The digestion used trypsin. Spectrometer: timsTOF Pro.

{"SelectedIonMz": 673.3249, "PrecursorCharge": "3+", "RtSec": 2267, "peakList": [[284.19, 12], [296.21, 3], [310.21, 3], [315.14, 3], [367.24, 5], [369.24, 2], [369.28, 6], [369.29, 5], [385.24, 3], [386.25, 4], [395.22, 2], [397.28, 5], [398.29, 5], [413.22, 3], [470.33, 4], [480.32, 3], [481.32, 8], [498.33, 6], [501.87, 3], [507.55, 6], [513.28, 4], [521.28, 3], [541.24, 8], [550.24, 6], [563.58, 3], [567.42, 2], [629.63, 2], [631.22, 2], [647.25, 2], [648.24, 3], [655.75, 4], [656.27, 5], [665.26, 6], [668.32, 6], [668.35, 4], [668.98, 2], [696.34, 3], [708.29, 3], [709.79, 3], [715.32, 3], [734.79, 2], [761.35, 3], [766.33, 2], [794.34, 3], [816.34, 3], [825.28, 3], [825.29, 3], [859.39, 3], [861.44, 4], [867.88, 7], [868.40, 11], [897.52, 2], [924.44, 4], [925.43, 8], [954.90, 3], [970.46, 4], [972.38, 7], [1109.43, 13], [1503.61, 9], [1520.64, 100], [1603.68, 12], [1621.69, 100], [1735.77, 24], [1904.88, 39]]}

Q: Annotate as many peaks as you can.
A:
y13	1621.69
y12	1520.64
y16	1904.88
y8	1109.43
y13-H2O	1603.68
b3	284.19
y12-NH3	1503.61
y14²⁺	867.88
y7	972.38
y4	550.24
b5	498.33
y5	665.26
b4	397.28
b12-H2O²⁺	668.35
y10²⁺	655.75
y15²⁺	924.44
int(GLIT)	385.24
y6	825.29
b5-H2O	480.32
y14-NH3²⁺	859.39
y5-NH3	648.24
y5-H2O	647.25

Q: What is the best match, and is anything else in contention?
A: LGLITPLSNHFC[Carbamidomethyl]DTC[Carbamidomethyl]NR (near certain, 99%)